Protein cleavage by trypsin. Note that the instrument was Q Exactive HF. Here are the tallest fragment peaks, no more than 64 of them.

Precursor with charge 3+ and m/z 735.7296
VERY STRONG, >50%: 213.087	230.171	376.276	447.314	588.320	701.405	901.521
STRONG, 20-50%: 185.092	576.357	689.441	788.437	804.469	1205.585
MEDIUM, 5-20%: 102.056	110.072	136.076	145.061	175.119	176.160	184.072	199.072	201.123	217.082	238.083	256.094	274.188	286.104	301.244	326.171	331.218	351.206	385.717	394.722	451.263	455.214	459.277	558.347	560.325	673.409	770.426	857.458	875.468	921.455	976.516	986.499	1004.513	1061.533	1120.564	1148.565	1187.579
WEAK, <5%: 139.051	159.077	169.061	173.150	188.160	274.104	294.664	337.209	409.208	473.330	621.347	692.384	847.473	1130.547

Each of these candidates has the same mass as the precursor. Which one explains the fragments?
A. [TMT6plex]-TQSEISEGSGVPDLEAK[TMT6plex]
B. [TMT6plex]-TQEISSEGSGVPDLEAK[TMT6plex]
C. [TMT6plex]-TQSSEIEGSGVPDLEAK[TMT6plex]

Select B ([TMT6plex]-TQEISSEGSGVPDLEAK[TMT6plex]).

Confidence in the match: firm
Peak identities: 376.276: y(1) | 447.314: y(2) | 576.357: y(3) | 689.441: y(4) | 804.469: y(5) | 901.521: y(6) | 451.263: y(6)(2+) | 331.218: b(1) | 459.277: b(2) | 588.320: b(3) | 701.405: b(4) | 788.437: b(5) | 875.468: b(6) | 1004.513: b(7) | 1061.533: b(8) | 1148.565: b(9) | 1205.585: b(10) | 558.347: y(3)-H2O | 770.426: b(5)-H2O | 857.458: b(6)-H2O | 986.499: b(7)-H2O | 1130.547: b(9)-H2O | 1187.579: b(10)-H2O | 560.325: a(3) | 673.409: a(4) | 847.473: a(6) | 976.516: a(7) | 1120.564: a(9) | 145.061: GS internal | 185.092: PD-CO internal | 199.072: SE-H2O internal | 201.123: IS internal | 213.087: PD internal | 217.082: SE internal | 256.094: SEG-H2O internal | 274.104: SEG internal | 326.171: PDL internal | 455.214: PDLE internal | 102.056: immonium E | 230.171: tag ion